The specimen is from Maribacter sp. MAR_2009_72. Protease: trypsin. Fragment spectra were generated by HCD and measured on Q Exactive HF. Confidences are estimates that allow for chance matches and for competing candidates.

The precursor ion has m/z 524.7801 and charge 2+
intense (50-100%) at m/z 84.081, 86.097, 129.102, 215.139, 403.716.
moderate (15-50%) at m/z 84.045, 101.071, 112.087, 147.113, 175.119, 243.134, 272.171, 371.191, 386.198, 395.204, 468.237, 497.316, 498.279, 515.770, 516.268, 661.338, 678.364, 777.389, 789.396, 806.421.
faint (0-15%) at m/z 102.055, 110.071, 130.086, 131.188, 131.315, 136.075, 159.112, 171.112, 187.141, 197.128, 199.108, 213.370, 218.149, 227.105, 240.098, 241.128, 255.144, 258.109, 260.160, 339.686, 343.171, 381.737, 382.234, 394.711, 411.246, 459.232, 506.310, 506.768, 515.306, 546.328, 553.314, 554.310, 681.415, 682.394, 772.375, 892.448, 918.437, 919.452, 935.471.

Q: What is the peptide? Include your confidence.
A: LEQYSRPR - 0.99

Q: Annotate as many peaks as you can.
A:
- y(1), 175.119
- y(2), 272.171
- y(4), 515.306
- y(5), 678.364
- y(5)++, 339.686
- y(6), 806.421
- y(6)++, 403.716
- y(7), 935.471
- y(7)++, 468.237
- b(2), 243.134
- b(3), 371.191
- b(6), 777.389
- y(2)-NH3, 255.144
- y(3)-NH3, 411.246
- y(4)-NH3, 498.279
- y(5)-NH3, 661.338
- y(6)-NH3, 789.396
- y(6)-H2O++, 394.711
- y(6)-NH3++, 395.204
- y(7)-NH3, 918.437
- y(7)-H2O++, 459.232
- a(2), 215.139
- parent-H2O++, 515.770
- parent-NH3++, 516.268
- int. EQ-H2O, 240.098
- int. EQ, 258.109
- immonium E-H2O, 84.045
- immonium L/I, 86.097
- immonium Q, 101.071
- immonium E, 102.055
- immonium R-NH3, 112.087
- immonium Y, 136.075